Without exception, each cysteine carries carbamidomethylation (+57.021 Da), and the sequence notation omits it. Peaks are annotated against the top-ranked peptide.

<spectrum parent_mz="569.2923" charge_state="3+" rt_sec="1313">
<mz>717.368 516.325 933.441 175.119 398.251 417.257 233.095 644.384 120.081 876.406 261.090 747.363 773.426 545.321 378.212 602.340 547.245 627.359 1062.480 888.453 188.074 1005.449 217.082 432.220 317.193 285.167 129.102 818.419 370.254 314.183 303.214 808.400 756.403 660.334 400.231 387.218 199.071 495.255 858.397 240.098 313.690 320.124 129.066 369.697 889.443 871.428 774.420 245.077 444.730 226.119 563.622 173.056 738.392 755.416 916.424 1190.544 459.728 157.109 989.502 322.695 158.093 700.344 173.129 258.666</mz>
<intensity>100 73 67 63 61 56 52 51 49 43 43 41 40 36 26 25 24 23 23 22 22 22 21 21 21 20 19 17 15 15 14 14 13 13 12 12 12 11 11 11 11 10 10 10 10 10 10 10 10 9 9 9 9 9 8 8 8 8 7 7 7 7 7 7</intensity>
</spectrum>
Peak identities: 175.12 [y1 +R], 303.21 [y2 +K], 417.26 [y3 +N], 516.33 [y4 +V], 258.67 [y4²⁺], 644.38 [y5 +Q], 322.70 [y5²⁺], 773.43 [y6 +E], 387.22 [y6²⁺], 888.45 [y7 +D], 444.73 [y7²⁺], 989.50 [y8 +T], 495.26 [y8²⁺], 285.17 [b2 +RQ], 398.25 [b3 +L], 545.32 [b4 +F], 602.34 [b5 +G], 717.37 [b6 +D], 818.42 [b7 +T], 933.44 [b8 +D], 1062.48 [b9 +E], 1190.54 [b10 +Q], 157.11 [y1-H2O], 158.09 [y1-NH3], 400.23 [y3-NH3], 627.36 [y5-NH3], 314.18 [y5-NH3²⁺], 755.42 [y6-H2O], 756.40 [y6-NH3], 378.21 [y6-H2O²⁺], 871.43 [y7-NH3], 700.34 [b6-NH3], 916.42 [b8-NH3], 370.25 [a3], 563.62 [precursor-NH3³⁺], 173.06 [int GD], 199.07 [int DT-H2O], 217.08 [int DT], 245.08 [int DE], 320.12 [int FGD], 120.08 [imm(F)]
Best candidate: RQLFGDTDEQVNKR [0.99]
Chemical formula: C71H116N24O25 | Theoretical neutral mass: 1704.8543 Da | Share of listed intensity explained: 69% | Protein match: Triosephosphate isomerase (tpiA, Q1D8I9) | Protein positions: 104-117 | Measured neutral mass: 1704.855 Da

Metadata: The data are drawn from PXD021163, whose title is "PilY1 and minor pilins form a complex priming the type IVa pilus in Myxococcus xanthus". Species: Myxococcus xanthus DK 1622. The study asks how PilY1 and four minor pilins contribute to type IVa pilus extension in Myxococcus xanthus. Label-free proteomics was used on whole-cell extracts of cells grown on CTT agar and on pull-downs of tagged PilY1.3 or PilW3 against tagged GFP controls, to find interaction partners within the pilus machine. Sample details: strain: DK1622 derivative. Digestion was done with trypsin. MS used: Q Exactive.